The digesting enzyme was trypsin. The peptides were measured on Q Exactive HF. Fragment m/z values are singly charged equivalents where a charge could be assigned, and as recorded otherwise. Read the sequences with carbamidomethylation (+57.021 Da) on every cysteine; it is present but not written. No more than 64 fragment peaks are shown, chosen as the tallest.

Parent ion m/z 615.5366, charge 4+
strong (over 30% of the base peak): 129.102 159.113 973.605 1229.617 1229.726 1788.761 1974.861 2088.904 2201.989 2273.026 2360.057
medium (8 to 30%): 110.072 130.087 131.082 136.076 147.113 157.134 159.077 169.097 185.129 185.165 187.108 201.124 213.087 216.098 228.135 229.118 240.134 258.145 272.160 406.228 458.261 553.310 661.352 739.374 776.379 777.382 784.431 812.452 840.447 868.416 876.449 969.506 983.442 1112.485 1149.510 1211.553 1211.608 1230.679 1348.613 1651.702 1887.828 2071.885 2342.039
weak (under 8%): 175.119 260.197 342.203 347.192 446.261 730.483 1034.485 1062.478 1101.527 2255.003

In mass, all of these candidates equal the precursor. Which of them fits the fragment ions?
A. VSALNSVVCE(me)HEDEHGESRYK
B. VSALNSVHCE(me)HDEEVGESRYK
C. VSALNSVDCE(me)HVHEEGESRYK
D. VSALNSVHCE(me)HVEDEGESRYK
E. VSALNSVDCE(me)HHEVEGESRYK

The answer is D. Matching the b and y ions to the spectrum gives 13 for A, 15 for B, 13 for C, 18 for D and 13 for E.

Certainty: 90%
What each peak is:
immonium H: 110.072
y1-H2O: 129.102
y1-NH3: 130.087
SA-CO internal: 131.082
immonium Y: 136.076
y1: 147.113
AL-CO internal: 157.134
SA internal: 159.077
a2: 159.113
b2-H2O: 169.097
AL internal: 185.129
b2: 187.108
VE-CO internal: 201.124
LN internal: 228.135
VE internal: 229.118
b3-H2O: 240.134
b3: 258.145
SAL internal: 272.160
y4: 553.310
y6: 739.374
y7: 868.416
y8: 983.442
y9: 1112.485
y10: 1211.553
y11: 1348.613
y13: 1651.702
y14: 1788.761
y15: 1887.828
y16: 1974.861
y17-NH3: 2071.885
y17: 2088.904
y18: 2201.989
y19-H2O: 2255.003
y19: 2273.026
y20-H2O: 2342.039
y20: 2360.057